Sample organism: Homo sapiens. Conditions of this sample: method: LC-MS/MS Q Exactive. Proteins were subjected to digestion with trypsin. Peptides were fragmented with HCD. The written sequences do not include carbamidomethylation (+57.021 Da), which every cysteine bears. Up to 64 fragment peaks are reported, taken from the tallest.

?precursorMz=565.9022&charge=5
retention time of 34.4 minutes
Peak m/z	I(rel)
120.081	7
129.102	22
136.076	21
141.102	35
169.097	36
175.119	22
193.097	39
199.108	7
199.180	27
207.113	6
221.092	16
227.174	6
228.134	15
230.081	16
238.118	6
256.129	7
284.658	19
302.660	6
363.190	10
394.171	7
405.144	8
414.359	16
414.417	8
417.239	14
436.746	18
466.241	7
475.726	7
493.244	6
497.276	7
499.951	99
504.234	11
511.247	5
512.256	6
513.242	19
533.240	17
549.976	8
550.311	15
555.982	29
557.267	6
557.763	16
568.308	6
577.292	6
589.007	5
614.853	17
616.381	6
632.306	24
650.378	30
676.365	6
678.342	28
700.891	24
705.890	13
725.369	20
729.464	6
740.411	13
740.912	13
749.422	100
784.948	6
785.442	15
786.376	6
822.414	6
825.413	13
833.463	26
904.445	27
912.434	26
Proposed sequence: VKDM(ox)AAPGTSSVPAPTAGNAEKLEIAKR (probable, 90%)
Modifications: oxidation on M4 | Molecular formula: C120H205N35O41S | Mass error: -0.2 ppm | Protein match: Probable ATP-dependent RNA helicase DDX46 (DDX46, Q7L014) | Position in protein: 827-854 | Species: Homo sapiens | Stretches of unproven order: V1-A6, P7-G8, T9-S11, G18-K22, E24-K27
Assignments: y14++ (749.422), y14+++ (499.951), y12++ (650.378), y16+++ (555.982), y16++ (833.463), y13++ (700.891), b6 (632.306), y1 (175.119), y11++ (614.853), y14-NH3++ (740.912), y14-H2O++ (740.411), internal-DM(ox)AA (405.144), b5-CH4SO (497.276), internal-PGT (256.129), y15++ (784.948), b8 (786.376), y5 (616.381), b6-CH4SO (568.308), internal-PGT-H2O (238.118), y6 (729.464), y17+++ (589.007)